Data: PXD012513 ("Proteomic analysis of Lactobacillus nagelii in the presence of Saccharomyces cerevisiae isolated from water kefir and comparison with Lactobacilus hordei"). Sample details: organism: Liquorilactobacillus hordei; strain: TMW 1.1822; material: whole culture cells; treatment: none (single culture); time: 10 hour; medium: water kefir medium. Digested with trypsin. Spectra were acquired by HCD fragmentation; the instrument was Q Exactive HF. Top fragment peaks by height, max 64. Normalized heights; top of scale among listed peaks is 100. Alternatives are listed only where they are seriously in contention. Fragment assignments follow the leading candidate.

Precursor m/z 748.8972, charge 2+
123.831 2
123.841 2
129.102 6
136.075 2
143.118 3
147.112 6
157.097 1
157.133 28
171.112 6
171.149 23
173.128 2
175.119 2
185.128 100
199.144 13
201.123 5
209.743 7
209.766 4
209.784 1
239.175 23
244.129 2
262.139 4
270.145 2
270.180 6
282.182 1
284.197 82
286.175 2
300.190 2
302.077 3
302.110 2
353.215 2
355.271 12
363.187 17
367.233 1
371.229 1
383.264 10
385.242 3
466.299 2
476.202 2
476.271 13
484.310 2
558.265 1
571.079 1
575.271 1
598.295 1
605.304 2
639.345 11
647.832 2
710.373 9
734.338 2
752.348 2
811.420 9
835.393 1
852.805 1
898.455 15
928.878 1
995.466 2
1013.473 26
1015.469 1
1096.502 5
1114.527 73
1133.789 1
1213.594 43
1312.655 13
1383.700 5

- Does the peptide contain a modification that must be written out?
  No modifications to list.

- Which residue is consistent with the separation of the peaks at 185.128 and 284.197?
  The two peaks differ by 99.069; this matches valine (V), residue mass 99.068.

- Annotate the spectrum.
  185.128 (b2) | 284.197 (b3) | 1114.527 (y10) | 1213.594 (y11) | 157.133 (a2) | 1013.473 (y9) | 171.149 (internal VV-CO) | 363.187 (y3) | 898.455 (y8) | 1312.655 (y12) | 199.144 (internal VV) | 476.271 (y4) | 355.271 (a4) | 383.264 (b4) | 710.373 (y6) | 811.420 (y7) | 270.180 (internal AVV) | 147.112 (y1) | 171.112 (internal AV) | 129.102 (y1-H2O) | 1383.700 (y13) | 201.123 (internal VT) | 262.139 (y2) | 143.118 (internal AV-CO) | 136.075 (imm. Y) | 484.310 (b5) | 300.190 (internal VVT) | 173.128 (internal VT-CO) | 466.299 (b5-H2O) | 647.832 (y12-H2O 2+) | 244.129 (y2-H2O) | 995.466 (y9-H2O) | 598.295 (y11-H2O 2+) | 371.229 (internal AVVT) | 282.182 (internal VVT-H2O)

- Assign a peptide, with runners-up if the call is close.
  IAVVTDSTAYLTDK
Assignment confidence: 99%
Alternatives: nothing close

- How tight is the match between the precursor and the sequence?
  The computed m/z is 748.8958; the error is therefore +1.9 ppm.

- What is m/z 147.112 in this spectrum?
  m/z 147.112 is y1: the last residue (K), charge 1+.

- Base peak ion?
  m/z 185.128 = b2; the first 2 residues (IA), charge 1+.